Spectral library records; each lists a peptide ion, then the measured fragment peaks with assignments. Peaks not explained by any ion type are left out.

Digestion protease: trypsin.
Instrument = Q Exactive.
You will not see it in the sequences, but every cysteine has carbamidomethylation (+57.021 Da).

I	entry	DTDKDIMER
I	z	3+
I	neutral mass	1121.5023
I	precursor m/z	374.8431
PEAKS
{102.056, 8} [imm. E]
{104.054, 32} [imm. M]
{175.120, 100} [y1]
{189.087, 27} [a2]
{199.072, 8} [b2-H2O]
{201.124, 16} [int. DI-CO]
{217.083, 7} [b2]
{229.119, 2} [int. DI]
{233.095, 6} [int. ME-CO]
{244.130, 17} [int. DK]
{261.092, 8} [int. ME]
{286.151, 12} [y2-H2O]
{287.135, 15} [y2-NH3]
{304.162, 69} [y2]
{314.099, 2} [b3-H2O]
{357.214, 1} [int. KDI]
{359.157, 17} [int. DKD]
{396.206, 3} [y6(2+)]
{418.172, 10} [y3-NH3]
{435.204, 83} [y3]
{442.193, 2} [b4-H2O]
{460.204, 8} [b4]
{548.288, 42} [y4]
{557.221, 10} [b5-H2O]
{575.231, 17} [b5]
{645.300, 2} [y5-H2O]
{646.288, 2} [y5-NH3]
{663.312, 72} [y5]
{791.411, 4} [y6]
Est. probability: 99%

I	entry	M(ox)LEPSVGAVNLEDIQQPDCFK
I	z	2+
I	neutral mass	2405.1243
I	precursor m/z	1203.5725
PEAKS
{120.081, 2} [imm. F]
{129.103, 2} [y1-H2O]
{147.113, 2} [y1]
{167.081, 8} [int. PS-H2O]
{185.092, 8} [int. PS]
{197.129, 19} [b2-CH4SO]
{213.088, 3} [int. PD]
{228.134, 4} [int. NL]
{233.132, 23} [a2]
{257.122, 2} [int. QQ]
{261.127, 54} [b2]
{266.149, 4} [int. PSV-H2O]
{284.160, 3} [int. PSV]
{294.183, 2} [y2]
{326.172, 16} [b3-CH4SO]
{341.182, 4} [int. PSVG]
{373.118, 10} [int. PDC]
{390.170, 52} [b3]
{412.221, 7} [int. PSVGA]
{454.214, 15} [y3]
{472.203, 2} [int. NLED]
{511.288, 4} [int. PSVGAV]
{556.242, 2} [b5-H2O]
{666.291, 100} [y5]
{776.333, 4} [y6-H2O]
{777.330, 20} [y6-NH3]
{904.385, 3} [y7-H2O]
{905.382, 6} [y7-NH3]
{922.410, 4} [y7]
{1035.483, 8} [y8]
{1150.505, 4} [y9]
{1279.554, 11} [y10]
{1506.677, 8} [y12]
{1733.785, 11} [y15]
Est. probability: 99%

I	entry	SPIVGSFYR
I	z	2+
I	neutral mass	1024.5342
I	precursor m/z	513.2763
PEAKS
{112.087, 4} [imm. R-NH3]
{120.081, 100} [imm. F]
{136.076, 59} [imm. Y]
{157.098, 50} [a2]
{158.091, 10} [y1-NH3]
{175.120, 47} [y1]
{183.150, 48} [int. PI-CO]
{185.093, 41} [b2]
{207.114, 14} [int. SF-CO]
{211.145, 18} [int. PI]
{235.109, 6} [int. SF]
{244.131, 6} [int. VGS]
{274.119, 7} [int. GSF-H2O]
{280.167, 9} [b3-H2O]
{283.145, 5} [int. FY-CO]
{292.130, 4} [int. GSF]
{298.177, 17} [b3]
{311.138, 2} [int. FY]
{321.156, 17} [y2-NH3]
{338.182, 1} [y2]
{391.199, 1} [int. VGSF]
{397.246, 1} [b4]
{468.228, 4} [y3-NH3]
{485.254, 2} [y3]
{572.282, 5} [y4]
{611.293, 2} [y5-H2O]
{612.282, 6} [y5-NH3]
{629.305, 79} [y5]
{710.361, 2} [y6-H2O]
{711.351, 3} [y6-NH3]
{728.377, 91} [y6]
{841.459, 35} [y7]
Est. probability: 99%

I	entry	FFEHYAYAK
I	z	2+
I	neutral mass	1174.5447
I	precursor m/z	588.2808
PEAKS
{102.055, 1} [imm. E]
{110.072, 22} [imm. H]
{120.081, 100} [imm. F]
{129.102, 43} [y1-H2O]
{130.086, 7} [y1-NH3]
{136.076, 8} [imm. Y]
{147.113, 6} [y1]
{218.151, 3} [y2]
{267.149, 8} [a2]
{295.143, 1} [b2]
{381.216, 1} [y3]
{430.175, 3} [int. EHY]
{452.250, 2} [y4]
{501.212, 2} [int. EHYA]
{561.250, 1} [b4]
{615.312, 3} [y5]
{724.304, 1} [b5]
{735.336, 1} [y6-NH3]
{752.377, 3} [y6]
{795.337, 1} [b6]
{881.417, 1} [y7]
Est. probability: 99%

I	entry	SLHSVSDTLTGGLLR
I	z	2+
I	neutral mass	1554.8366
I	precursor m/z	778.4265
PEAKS
{110.072, 100} [imm. H]
{143.118, 22} [int. GL-CO]
{158.093, 3} [y1-NH3]
{159.077, 3} [int. TG]
{171.113, 9} [int. GL]
{173.129, 16} [a2]
{175.120, 25} [y1]
{197.103, 3} [int. HS-CO]
{197.130, 4} [int. TL-H2O]
{199.181, 4} [int. LL-CO]
{201.124, 7} [b2]
{207.088, 4} [int. HS-H2O]
{215.138, 3} [int. TL]
{216.099, 3} [int. TGG]
{225.099, 19} [int. HS]
{227.177, 2} [int. LL]
{228.137, 3} [int. GGL]
{251.150, 4} [int. LH]
{271.177, 4} [y2-NH3]
{304.113, 4} [int. SDT]
{320.172, 19} [b3-H2O]
{338.182, 22} [b3]
{407.205, 11} [b4-H2O]
{425.217, 5} [b4]
{458.312, 3} [y4]
{515.332, 5} [y5]
{599.353, 4} [y6-NH3]
{616.381, 3} [y6]
{669.864, 3} [y13-NH3(2+)]
{769.420, 4} [precursor-H2O(2+)]
{830.515, 23} [y8]
{945.536, 4} [y9]
{1032.566, 35} [y10]
{1131.634, 27} [y11]
{1218.666, 76} [y12]
{1337.717, 10} [y13-H2O]
{1355.724, 10} [y13]
Est. probability: 99%